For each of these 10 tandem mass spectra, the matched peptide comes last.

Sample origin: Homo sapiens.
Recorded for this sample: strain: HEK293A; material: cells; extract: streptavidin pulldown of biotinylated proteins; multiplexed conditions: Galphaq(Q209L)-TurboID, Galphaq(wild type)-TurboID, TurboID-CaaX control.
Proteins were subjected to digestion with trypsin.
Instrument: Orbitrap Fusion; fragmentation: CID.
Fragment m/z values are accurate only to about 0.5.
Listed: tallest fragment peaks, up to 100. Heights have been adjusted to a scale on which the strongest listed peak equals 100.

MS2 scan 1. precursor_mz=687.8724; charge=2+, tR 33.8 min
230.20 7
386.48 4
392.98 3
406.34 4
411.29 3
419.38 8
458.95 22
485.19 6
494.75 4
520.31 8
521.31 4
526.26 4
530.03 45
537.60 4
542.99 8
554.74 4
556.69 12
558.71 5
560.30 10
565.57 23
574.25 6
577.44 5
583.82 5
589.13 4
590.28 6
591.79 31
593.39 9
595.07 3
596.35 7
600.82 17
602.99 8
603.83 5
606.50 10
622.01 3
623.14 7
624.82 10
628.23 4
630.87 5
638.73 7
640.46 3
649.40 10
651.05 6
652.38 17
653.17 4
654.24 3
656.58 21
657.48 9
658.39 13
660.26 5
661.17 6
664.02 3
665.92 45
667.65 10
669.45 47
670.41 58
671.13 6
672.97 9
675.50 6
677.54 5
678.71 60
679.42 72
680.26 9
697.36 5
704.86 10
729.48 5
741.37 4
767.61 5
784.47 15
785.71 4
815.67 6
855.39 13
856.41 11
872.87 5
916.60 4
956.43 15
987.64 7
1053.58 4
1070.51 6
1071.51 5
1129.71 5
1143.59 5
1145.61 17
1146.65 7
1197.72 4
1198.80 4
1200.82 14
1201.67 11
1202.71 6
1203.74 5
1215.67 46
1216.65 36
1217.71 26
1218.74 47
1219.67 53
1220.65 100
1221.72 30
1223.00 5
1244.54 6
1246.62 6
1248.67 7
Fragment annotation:
  560.30 y6
  697.36 y7
  784.47 y8
  855.39 y9
  956.43 y10
  419.38 b1
  520.31 b2
  815.67 b5
  916.60 b6
  458.95 b6 2+
  987.64 b7
  530.03 b8 2+
  1129.71 b9
  565.57 b9 2+
  1200.82 b10
  574.25 b3-NH3
  678.71 precursor-H2O 2+
  1201.67 b10 isotope
Proposed sequence: [TMTpro]-NTASHTAAAAR
Match probability: 0.99
Mods: a TMTpro tag on the N-terminus | Matched intensity: 21% | Cleavages seen: 10 of 10 | Organism: Homo sapiens | Neutral mass: 1373.730 Da | Order not shown by the fragments: none

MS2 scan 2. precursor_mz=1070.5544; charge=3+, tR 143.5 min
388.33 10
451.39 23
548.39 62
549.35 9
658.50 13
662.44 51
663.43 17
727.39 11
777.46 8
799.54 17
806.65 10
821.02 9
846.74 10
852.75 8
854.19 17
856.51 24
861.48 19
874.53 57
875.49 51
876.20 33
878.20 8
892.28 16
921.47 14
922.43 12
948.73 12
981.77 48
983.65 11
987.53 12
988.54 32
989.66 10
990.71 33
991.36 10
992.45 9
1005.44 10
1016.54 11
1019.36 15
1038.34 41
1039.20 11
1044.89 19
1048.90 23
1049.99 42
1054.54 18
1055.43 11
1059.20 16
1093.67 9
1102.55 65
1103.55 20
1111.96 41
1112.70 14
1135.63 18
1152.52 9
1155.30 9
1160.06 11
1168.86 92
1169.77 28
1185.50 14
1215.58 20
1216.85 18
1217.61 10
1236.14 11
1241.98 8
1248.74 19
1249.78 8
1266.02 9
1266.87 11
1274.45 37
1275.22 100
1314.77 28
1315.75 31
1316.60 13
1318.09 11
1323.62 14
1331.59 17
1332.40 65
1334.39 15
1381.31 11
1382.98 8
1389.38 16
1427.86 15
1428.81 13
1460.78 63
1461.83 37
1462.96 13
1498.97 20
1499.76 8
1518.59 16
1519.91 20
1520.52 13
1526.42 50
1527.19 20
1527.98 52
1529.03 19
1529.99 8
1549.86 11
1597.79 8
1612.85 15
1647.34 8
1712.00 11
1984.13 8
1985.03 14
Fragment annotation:
  451.39 y1
  548.39 y2
  662.44 y3
  777.46 y4
  874.53 y5
  988.54 y6
  1135.63 y7
  1248.74 y8
  1460.78 y10
  1597.79 y11
  799.54 y11 2+
  1712.00 y12
  892.28 y13 2+
  948.73 y14 2+
  1054.54 y16 2+
  1315.75 y20 2+
  1389.38 y21 2+
  727.39 b3
  987.53 b5
  1102.55 b6
  1215.58 b7
  1314.77 b8
  1427.86 b9
  1498.97 b10
  1612.85 b11
  981.77 b14 2+
  1038.34 b15 2+
  1168.86 b17 2+
  1274.45 b19 2+
  1331.59 b20 2+
  856.51 y12 2+ or y5-H2O
  1111.96 b16 2+ or y17 2+
  549.35 y2 isotope
  663.43 y3 isotope
  989.66 y6 isotope
  1103.55 b6 isotope
  1249.78 y8 isotope
  1428.81 b9 isotope
  1461.83 y10 isotope
Proposed sequence: [TMTpro]-QFFMEDIVLANHPDIFNPDNPK[TMTpro]
Match probability: 0.99
Mods: a TMTpro tag on the N-terminus and a TMTpro tag on K22 | Matched intensity: 49% | Cleavages seen: 19 of 21 | Organism: Homo sapiens | Neutral mass: 3208.641 Da | Order not shown by the fragments: M4-E5, P13-D14

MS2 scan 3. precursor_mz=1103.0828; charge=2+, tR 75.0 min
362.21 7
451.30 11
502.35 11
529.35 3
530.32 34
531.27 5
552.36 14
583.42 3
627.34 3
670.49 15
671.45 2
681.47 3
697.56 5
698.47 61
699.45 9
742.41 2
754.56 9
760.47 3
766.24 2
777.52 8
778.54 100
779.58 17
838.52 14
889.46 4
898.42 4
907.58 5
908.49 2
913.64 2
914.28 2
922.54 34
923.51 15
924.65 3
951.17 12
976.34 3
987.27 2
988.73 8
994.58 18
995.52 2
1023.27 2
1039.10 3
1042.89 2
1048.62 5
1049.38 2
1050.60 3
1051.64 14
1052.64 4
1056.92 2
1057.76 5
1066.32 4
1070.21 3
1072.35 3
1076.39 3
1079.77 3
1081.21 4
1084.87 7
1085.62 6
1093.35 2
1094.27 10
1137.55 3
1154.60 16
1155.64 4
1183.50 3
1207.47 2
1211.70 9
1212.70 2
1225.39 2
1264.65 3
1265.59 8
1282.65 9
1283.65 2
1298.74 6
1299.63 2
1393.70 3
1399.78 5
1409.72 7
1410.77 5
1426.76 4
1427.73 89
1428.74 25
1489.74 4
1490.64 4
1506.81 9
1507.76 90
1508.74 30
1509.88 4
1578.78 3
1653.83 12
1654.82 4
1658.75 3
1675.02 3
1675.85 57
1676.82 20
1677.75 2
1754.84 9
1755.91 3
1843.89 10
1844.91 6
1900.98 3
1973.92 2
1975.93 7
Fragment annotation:
  451.30 y1
  552.36 y2
  681.47 y3
  778.54 y4
  907.58 y5
  994.58 y6
  1154.60 y7
  1282.65 y8
  1507.76 y10
  754.56 y10 2+
  1578.78 y11
  1675.85 y12
  838.52 y12 2+
  1843.89 y14
  922.54 y14 2+
  362.21 b1
  530.32 b3
  627.34 b4
  698.47 b5
  1051.64 b8
  1211.70 b9
  1298.74 b10
  1427.73 b11
  1653.83 b13
  1754.84 b14
  760.47 y4-H2O
  889.46 y5-H2O
  1137.55 y7-NH3
  1264.65 y8-H2O
  1265.59 y8-NH3
  1393.70 y9-NH3
  1489.74 y10-H2O
  1658.75 y12-NH3
  777.52 b6-H2O
  1409.72 b11-H2O
  1506.81 b12-H2O
  502.35 a3
  670.49 a5
  1094.27 precursor-H2O 2+
  531.27 b3 isotope
  699.45 b5 isotope
  779.58 y4 isotope
  908.49 y5 isotope
  995.52 y6 isotope
  1052.64 b8 isotope
  1155.64 y7 isotope
  1212.70 b9 isotope
  1283.65 y8 isotope
  1299.63 b10 isotope
  1428.74 b11 isotope
  1508.74 y10 isotope
  1654.82 b13 isotope
  1676.82 y12 isotope
  1755.91 b14 isotope
  1844.91 y14 isotope
Proposed sequence: [TMTpro]-GPAPAPQQC[Carbamidomethyl]SEPETK[TMTpro]
Match probability: 0.99
Mods: a TMTpro tag on the N-terminus, carbamidomethylation on C9 and a TMTpro tag on K15 | Matched intensity: 83% | Cleavages seen: 12 of 14 | Organism: Homo sapiens | Neutral mass: 2204.151 Da | Order not shown by the fragments: P2-A3, P6-Q7

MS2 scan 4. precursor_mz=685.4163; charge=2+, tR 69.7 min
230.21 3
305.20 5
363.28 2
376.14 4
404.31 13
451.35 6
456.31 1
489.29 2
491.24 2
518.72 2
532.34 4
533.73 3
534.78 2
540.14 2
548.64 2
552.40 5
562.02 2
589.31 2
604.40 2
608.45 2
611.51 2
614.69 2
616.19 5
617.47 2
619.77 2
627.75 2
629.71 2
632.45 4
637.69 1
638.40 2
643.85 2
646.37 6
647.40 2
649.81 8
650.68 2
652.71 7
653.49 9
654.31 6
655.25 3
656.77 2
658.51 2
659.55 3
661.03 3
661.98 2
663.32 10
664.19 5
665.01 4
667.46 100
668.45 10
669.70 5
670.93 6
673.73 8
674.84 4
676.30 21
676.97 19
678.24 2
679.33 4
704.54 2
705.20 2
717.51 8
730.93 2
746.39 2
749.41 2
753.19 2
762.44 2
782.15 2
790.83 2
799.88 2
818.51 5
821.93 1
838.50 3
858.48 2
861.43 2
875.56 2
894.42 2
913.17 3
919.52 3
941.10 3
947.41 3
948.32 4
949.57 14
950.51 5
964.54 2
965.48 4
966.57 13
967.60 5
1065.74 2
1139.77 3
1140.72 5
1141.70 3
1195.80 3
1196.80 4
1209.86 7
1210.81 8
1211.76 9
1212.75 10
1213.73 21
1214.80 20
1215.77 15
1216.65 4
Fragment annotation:
  451.35 y1
  552.40 y2
  653.49 y3
  838.50 y5
  966.57 y6
  404.31 b1
  532.34 b2
  646.37 b3
  717.51 b4
  818.51 b5
  919.52 b6
  949.57 y6-NH3
  676.30 precursor-H2O 2+
  647.40 b3 isotope
  950.51 y6-NH3 isotope
  967.60 y6 isotope
Proposed sequence: [TMTpro]-VQNATTK[TMTpro]
Match probability: 0.95
Mods: a TMTpro tag on the N-terminus and a TMTpro tag on K7 | Matched intensity: 22% | Cleavages seen: 6 of 6 | Organism: Homo sapiens | Neutral mass: 1368.818 Da | Order not shown by the fragments: none

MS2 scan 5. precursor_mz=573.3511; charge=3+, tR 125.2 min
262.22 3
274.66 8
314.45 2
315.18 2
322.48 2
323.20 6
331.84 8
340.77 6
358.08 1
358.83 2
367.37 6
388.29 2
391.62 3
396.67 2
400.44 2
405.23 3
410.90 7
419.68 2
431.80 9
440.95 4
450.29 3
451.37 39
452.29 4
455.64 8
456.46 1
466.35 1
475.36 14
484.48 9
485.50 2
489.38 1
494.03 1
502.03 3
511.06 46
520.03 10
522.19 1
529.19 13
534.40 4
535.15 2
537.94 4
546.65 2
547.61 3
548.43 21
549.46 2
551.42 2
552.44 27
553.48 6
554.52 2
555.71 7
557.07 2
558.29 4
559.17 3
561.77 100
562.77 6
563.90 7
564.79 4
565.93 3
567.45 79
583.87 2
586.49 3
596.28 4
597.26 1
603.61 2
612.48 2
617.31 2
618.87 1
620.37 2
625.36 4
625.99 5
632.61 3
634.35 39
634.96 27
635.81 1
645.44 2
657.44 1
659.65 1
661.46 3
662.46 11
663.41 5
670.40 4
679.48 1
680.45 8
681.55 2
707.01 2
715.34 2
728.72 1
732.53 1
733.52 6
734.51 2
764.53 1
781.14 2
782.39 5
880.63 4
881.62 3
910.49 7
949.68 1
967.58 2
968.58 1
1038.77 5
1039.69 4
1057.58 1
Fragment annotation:
  451.37 y1
  552.44 y2
  680.45 y3
  632.61 b3
  880.63 b5
  967.58 b6
  1038.77 b7
  520.03 b7 2+
  634.35 b9 2+
  534.40 y2-H2O
  662.46 y3-H2O
  431.80 b5-H2O 2+
  475.36 b6-H2O 2+
  511.06 b7-H2O 2+
  484.48 b6 2+ or y6-H2O 2+
  567.45 precursor-H2O 3+
  452.29 y1 isotope
  553.48 y2 isotope
  681.55 y3 isotope
  881.62 b5 isotope
  968.58 b6 isotope
  1039.69 b7 isotope
Proposed sequence: [TMTpro]-LTLTFSAQTK[TMTpro]
Match probability: 0.99
Mods: a TMTpro tag on the N-terminus and a TMTpro tag on K10 | Matched intensity: 46% | Cleavages seen: 6 of 9 | Organism: Homo sapiens | Neutral mass: 1717.031 Da | Order not shown by the fragments: L1-L3, T4-F5

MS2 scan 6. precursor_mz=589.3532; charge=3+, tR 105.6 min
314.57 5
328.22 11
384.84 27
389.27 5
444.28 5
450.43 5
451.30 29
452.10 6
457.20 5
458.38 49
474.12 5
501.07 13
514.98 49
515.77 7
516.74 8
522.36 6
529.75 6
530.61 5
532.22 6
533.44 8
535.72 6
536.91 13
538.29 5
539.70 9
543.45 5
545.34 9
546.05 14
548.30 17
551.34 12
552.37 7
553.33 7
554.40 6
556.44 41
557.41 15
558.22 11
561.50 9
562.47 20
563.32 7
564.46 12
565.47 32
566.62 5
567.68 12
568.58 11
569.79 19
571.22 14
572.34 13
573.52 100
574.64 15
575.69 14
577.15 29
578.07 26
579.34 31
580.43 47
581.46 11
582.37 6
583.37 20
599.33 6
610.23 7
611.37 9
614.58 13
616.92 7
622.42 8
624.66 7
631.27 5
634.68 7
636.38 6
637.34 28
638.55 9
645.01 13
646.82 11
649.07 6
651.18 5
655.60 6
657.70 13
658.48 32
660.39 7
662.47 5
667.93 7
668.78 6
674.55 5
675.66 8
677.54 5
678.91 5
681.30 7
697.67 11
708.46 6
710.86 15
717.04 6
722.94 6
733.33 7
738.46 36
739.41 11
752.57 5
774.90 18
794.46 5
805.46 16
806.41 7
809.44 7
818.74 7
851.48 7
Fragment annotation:
  451.30 y1
  580.43 y2
  637.34 y3
  738.46 y4
  851.48 y5
  556.44 y7 2+
  328.22 b3 2+
  384.84 b4 2+
  458.38 b5 2+
  514.98 b6 2+
  565.47 b7 2+
  658.48 b9 2+
  452.10 y1 isotope
  581.46 y2 isotope
  739.41 y4 isotope
Proposed sequence: [TMTpro]-NVHLFITGEK[TMTpro]
Match probability: 0.99
Mods: a TMTpro tag on the N-terminus and a TMTpro tag on K10 | Matched intensity: 32% | Cleavages seen: 7 of 9 | Organism: Homo sapiens | Neutral mass: 1765.038 Da | Order not shown by the fragments: N1-H3

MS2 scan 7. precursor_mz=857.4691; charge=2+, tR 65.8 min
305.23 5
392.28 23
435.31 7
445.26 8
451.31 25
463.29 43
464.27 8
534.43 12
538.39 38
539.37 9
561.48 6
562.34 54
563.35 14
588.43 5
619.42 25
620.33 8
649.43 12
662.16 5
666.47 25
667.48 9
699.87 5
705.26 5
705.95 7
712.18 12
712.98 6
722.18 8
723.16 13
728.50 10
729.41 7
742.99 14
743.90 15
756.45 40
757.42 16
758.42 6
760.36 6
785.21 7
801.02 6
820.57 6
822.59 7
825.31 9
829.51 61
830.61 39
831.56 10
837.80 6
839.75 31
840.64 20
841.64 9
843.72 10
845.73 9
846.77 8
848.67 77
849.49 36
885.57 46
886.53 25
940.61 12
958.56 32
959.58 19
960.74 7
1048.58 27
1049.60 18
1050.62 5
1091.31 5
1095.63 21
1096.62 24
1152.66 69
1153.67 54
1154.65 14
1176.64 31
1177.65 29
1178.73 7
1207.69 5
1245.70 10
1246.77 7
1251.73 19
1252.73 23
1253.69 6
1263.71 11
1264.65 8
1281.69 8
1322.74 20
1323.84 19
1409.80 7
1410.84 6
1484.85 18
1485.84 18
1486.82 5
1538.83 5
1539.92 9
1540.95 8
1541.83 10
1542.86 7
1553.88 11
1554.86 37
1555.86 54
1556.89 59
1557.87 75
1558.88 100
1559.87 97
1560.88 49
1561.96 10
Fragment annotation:
  451.31 y1
  538.39 y2
  666.47 y3
  829.51 y4
  958.56 y5
  1095.63 y6
  1152.66 y7
  1251.73 y8
  1322.74 y9
  392.28 b1
  463.29 b2
  562.34 b3
  619.42 b4
  756.45 b5
  885.57 b6
  1048.58 b7
  1176.64 b8
  1263.71 b9
  649.43 y3-NH3
  445.26 b2-H2O
  1245.70 b9-H2O
  435.31 a2
  534.43 a3
  728.50 a5
  848.67 precursor-H2O 2+
  464.27 b2 isotope
  539.37 y2 isotope
  563.35 b3 isotope
  620.33 b4 isotope
  667.48 y3 isotope
  757.42 b5 isotope
  830.61 y4 isotope
  886.53 b6 isotope
  959.58 y5 isotope
  1049.60 b7 isotope
  1153.67 y7 isotope
  1177.65 b8 isotope
  1264.65 b9 isotope
  1323.84 y9 isotope
Proposed sequence: [TMTpro]-SAVGHEYQSK[TMTpro]
Match probability: 0.99
Mods: a TMTpro tag on the N-terminus and a TMTpro tag on K10 | Matched intensity: 50% | Cleavages seen: 9 of 9 | Organism: Homo sapiens | Neutral mass: 1712.924 Da | Order not shown by the fragments: none

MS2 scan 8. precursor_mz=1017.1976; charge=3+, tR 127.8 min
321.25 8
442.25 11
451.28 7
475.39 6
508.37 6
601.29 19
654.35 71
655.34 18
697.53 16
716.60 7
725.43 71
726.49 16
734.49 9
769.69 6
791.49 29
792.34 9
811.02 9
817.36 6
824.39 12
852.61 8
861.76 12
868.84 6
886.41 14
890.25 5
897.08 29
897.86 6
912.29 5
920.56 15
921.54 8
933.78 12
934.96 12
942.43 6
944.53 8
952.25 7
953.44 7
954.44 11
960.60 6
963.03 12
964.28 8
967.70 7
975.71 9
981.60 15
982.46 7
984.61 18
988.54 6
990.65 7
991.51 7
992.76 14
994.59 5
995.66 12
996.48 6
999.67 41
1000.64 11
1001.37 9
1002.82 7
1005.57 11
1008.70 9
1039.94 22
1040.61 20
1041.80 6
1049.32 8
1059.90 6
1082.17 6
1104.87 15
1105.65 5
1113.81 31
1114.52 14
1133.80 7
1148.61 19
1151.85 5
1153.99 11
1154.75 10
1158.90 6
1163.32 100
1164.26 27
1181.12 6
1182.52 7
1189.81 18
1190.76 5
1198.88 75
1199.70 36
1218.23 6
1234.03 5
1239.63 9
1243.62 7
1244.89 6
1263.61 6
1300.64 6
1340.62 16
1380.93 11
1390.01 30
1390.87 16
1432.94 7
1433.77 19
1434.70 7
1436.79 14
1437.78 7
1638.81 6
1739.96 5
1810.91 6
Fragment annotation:
  442.25 y4
  654.35 y6
  725.43 y7
  824.39 y8
  1182.52 y12
  1239.63 y13
  475.39 b2
  716.60 b5
  992.76 b7
  1436.79 b11
  1638.81 b13
  1739.96 b14
  1810.91 b15
  1049.32 b19 2+
  1113.81 b20 2+
  1163.32 b21 2+
  1198.88 b22 2+
  1340.62 b25 2+
  1390.01 b26 2+
  697.53 y15-H2O 2+
  1243.62 y25-H2O 2+
  897.08 b15-H2O 2+
  1039.94 b19-H2O 2+
  1153.99 b21-H2O 2+
  1189.81 b22-H2O 2+
  1380.93 b26-H2O 2+
  963.03 b17 2+ or y20-H2O 2+
  655.34 y6 isotope
  726.49 y7 isotope
  1437.78 b11 isotope
Proposed sequence: [TMTpro]-AVALGFEDTEVTTTAGGTAEVAPDAVPR
Match probability: 0.99
Mods: a TMTpro tag on the N-terminus | Matched intensity: 48% | Cleavages seen: 15 of 27 | Organism: Homo sapiens | Neutral mass: 3048.571 Da | Order not shown by the fragments: A1-V2, A3-G5, F6-E7, D8-V11, G17-A19, P23-D24, P27-R28

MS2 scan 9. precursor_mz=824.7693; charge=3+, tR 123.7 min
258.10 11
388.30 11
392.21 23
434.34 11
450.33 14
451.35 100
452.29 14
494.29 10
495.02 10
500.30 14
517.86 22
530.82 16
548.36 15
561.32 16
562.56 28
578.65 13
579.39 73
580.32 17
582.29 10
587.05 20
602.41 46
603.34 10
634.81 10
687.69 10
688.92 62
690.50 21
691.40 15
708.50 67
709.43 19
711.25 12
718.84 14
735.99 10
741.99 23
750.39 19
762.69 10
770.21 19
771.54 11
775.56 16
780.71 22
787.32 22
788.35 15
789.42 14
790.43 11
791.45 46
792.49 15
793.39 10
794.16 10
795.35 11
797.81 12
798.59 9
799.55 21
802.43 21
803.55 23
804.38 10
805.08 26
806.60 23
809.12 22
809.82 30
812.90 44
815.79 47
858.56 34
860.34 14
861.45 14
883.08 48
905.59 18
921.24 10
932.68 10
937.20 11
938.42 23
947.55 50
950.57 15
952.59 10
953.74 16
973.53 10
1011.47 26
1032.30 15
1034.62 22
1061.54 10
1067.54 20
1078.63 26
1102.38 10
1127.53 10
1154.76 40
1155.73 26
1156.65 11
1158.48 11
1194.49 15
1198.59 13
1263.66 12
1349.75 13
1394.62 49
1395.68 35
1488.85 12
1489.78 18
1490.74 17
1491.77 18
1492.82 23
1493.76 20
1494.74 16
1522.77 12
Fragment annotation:
  451.35 y1
  579.39 y2
  708.50 y3
  950.57 y5
  1078.63 y6
  392.21 b1
  602.41 b3
  905.59 b6
  1034.62 b7
  1194.49 b8
  1394.62 b10
  1522.77 b11
  883.08 b13 2+
  947.55 b14 2+
  1011.47 b15 2+
  434.34 y1-NH3
  803.55 y4-H2O
  688.92 b10-H2O 2+
  452.29 y1 isotope
  580.32 y2 isotope
  603.34 b3 isotope
  709.43 y3 isotope
  804.38 y4-H2O isotope
  1395.68 b10 isotope
Proposed sequence: [TMTpro]-SPISTDEC[Carbamidomethyl]SIQELEQK[TMTpro]
Match probability: 0.99
Mods: a TMTpro tag on the N-terminus, carbamidomethylation on C8 and a TMTpro tag on K16 | Matched intensity: 38% | Cleavages seen: 10 of 15 | Organism: Homo sapiens | Neutral mass: 2471.286 Da | Order not shown by the fragments: P2-I3, S4-D6, S9-I10, E12-L13

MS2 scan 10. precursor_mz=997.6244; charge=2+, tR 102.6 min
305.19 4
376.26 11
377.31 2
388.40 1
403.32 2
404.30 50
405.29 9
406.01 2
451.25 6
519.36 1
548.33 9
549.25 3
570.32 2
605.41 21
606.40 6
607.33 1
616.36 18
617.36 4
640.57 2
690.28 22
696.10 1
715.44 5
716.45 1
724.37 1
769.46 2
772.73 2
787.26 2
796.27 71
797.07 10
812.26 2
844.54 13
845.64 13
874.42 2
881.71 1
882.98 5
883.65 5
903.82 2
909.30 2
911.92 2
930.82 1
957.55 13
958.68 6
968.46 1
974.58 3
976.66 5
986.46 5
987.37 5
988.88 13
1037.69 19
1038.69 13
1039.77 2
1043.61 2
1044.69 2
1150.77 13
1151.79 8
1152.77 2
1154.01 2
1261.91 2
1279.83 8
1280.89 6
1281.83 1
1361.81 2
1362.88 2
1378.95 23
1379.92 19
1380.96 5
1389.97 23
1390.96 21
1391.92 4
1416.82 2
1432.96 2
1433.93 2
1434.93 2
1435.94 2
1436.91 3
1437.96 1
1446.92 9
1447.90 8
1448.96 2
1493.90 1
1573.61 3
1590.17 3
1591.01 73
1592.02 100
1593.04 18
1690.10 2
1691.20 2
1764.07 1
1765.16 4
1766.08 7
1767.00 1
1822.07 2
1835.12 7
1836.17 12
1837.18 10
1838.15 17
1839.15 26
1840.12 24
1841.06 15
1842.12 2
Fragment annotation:
  451.25 y1
  548.33 y2
  605.41 y3
  1037.69 y4
  1150.77 y5
  1279.83 y6
  1378.95 y7
  690.28 y7 2+
  1591.01 y9
  796.27 y9 2+
  404.30 b1
  616.36 b3
  715.44 b4
  844.54 b5
  957.55 b6
  1389.97 b7
  1446.92 b8
  376.26 a1
  988.88 precursor-H2O 2+
  405.29 b1 isotope
  549.25 y2 isotope
  606.40 y3 isotope
  617.36 b3 isotope
  716.45 b4 isotope
  958.68 b6 isotope
  1038.69 y4 isotope
  1151.79 y5 isotope
  1280.89 y6 isotope
  1379.92 y7 isotope
  1390.96 b7 isotope
  1447.90 b8 isotope
Proposed sequence: [TMTpro]-VPDVEIK[TMTpro]GPK[TMTpro]
Match probability: 0.99
Mods: a TMTpro tag on the N-terminus, a TMTpro tag on K7 and a TMTpro tag on K10 | Matched intensity: 57% | Cleavages seen: 8 of 9 | Organism: Homo sapiens | Neutral mass: 1993.234 Da | Order not shown by the fragments: P2-D3